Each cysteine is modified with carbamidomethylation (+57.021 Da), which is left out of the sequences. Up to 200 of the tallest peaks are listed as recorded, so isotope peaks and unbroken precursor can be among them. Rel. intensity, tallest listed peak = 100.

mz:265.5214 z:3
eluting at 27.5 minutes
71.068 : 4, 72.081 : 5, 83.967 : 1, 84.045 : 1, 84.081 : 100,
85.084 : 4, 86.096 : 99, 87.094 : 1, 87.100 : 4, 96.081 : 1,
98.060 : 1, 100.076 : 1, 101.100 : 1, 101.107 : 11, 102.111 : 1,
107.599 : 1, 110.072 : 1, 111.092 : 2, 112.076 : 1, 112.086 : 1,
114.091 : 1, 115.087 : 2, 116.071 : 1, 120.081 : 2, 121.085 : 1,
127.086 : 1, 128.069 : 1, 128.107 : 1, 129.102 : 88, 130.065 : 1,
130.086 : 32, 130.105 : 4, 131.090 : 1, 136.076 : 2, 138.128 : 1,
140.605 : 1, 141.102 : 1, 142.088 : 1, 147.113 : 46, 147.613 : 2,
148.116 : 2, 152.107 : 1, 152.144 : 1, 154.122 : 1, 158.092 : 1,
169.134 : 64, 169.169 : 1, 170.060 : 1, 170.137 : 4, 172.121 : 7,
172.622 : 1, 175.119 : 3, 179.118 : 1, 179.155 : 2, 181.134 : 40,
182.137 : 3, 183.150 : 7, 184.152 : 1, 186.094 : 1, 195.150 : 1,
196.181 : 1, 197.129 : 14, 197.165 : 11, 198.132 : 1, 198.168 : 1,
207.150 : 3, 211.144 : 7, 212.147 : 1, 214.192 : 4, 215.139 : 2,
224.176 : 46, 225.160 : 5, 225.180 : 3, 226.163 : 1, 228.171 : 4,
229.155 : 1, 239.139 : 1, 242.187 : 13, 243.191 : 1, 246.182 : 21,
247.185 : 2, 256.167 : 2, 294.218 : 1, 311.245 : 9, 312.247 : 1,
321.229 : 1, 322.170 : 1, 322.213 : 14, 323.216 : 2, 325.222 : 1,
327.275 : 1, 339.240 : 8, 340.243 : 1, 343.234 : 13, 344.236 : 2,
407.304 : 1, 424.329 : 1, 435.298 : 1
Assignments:
147.11: y1
246.18: y2
343.23: y3
172.12: y3^2
242.19: b2
339.24: b3
129.10: y1-H2O
130.09: y1-NH3
228.17: y2-H2O
229.16: y2-NH3
325.22: y6-NH3^2
224.18: b2-H2O
225.16: b2-NH3
321.23: b3-H2O
322.21: b3-NH3
435.30: b4-NH3
101.11: a1
214.19: a2
311.25: a3
169.13: internal PV-CO
183.15: internal LP-CO
197.13: internal PV
211.14: internal LP
72.08: immonium V
84.08: immonium K-NH3
86.10: immonium L/I
85.08: immonium K-NH3 13C
87.10: immonium L/I 13C
102.11: a1 13C
130.11: y1-H2O 13C
131.09: y1-NH3 13C
148.12: y1 13C
170.14: internal PV-CO 13C
172.62: y3^2 13C
184.15: internal LP-CO 13C
198.13: internal PV 13C
212.15: internal LP 13C
225.18: b2-H2O 13C
226.16: b2-NH3 13C
243.19: b2 13C
247.19: y2 13C
312.25: a3 13C
323.22: b3-NH3 13C
340.24: b3 13C
344.24: y3 13C
Peptide call: KLPLPVK (95%)
Modified residues: none; Elemental formula: C39H71N9O8; Matched intensity: 86%; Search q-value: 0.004; Observed mass: 793.542 Da

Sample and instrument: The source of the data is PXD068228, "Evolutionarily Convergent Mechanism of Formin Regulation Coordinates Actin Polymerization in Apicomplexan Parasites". Sample from Toxoplasma gondii ME49. Recorded for this sample: strain: ME49; extract: in-gel tryptic digest. Proteins were subjected to digestion with trypsin. The instrument used was Orbitrap Eclipse.